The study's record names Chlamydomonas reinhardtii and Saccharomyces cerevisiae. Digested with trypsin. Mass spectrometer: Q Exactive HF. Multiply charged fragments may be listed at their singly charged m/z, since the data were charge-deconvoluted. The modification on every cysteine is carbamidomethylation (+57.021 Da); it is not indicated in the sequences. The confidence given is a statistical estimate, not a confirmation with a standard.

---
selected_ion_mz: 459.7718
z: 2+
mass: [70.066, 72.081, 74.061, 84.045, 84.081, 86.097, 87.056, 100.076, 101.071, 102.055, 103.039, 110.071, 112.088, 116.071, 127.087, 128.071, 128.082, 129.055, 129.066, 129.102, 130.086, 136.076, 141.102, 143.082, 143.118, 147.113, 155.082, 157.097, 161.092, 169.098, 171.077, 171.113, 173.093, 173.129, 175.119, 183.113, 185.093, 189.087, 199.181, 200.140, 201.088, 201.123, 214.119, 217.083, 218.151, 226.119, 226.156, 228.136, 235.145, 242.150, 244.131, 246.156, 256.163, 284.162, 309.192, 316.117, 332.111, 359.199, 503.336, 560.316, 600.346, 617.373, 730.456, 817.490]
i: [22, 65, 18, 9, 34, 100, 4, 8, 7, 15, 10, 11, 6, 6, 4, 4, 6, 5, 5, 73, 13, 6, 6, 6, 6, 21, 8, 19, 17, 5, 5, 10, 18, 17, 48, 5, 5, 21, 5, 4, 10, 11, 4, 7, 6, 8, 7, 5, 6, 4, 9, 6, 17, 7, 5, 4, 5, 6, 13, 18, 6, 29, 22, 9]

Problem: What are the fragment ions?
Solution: 175.119 y1, 503.336 y4, 617.373 y5, 309.192 y5^2, 730.456 y6, 817.490 y7, 189.087 b2, 600.346 y5-NH3, 171.077 b2-H2O, 284.162 b3-H2O, 74.061 a1, 161.092 a2, 84.081 immonium K-NH3, 86.097 immonium L/I, 87.056 immonium N, 112.088 immonium R-NH3

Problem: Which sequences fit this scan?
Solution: TSLNSIKR, high

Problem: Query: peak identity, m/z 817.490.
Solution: The peak at m/z 817.490 is y7: the last 7 residues (SLNSIKR), charge 1+.